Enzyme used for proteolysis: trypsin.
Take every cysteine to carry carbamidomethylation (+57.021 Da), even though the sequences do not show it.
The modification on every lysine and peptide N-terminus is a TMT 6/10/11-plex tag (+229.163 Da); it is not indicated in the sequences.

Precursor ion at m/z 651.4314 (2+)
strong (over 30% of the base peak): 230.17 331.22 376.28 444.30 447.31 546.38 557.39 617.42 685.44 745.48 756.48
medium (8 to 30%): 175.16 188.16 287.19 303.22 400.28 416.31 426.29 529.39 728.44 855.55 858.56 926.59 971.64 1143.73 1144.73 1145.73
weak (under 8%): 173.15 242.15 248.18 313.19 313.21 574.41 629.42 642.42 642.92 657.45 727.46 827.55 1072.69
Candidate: TLIQAVAK, 0.99
Modified residues: only the fixed ones; Mass error: -0.1 ppm; Share of listed intensity explained: 85%; Bonds covered: 7 of 7; Stretches of unproven order: none
Peak assignments:
- tag ion, 230.17
- int IQ, 242.15
- a1+, 303.22
- int IQA, 313.19
- b1+, 331.22
- y1+, 376.28
- a2+, 416.31
- b2-H2O+, 426.29
- b2+, 444.30
- y2+, 447.31
- a3+, 529.39
- y3+, 546.38
- b3+, 557.39
- y4+, 617.42
- parent-H2O++, 642.42
- parent-NH3++, 642.92
- a4+, 657.45
- b4+, 685.44
- y5-NH3+, 728.44
- y5+, 745.48
- b5+, 756.48
- a6+, 827.55
- b6+, 855.55
- y6+, 858.56
- b7+, 926.59
- y7+, 971.64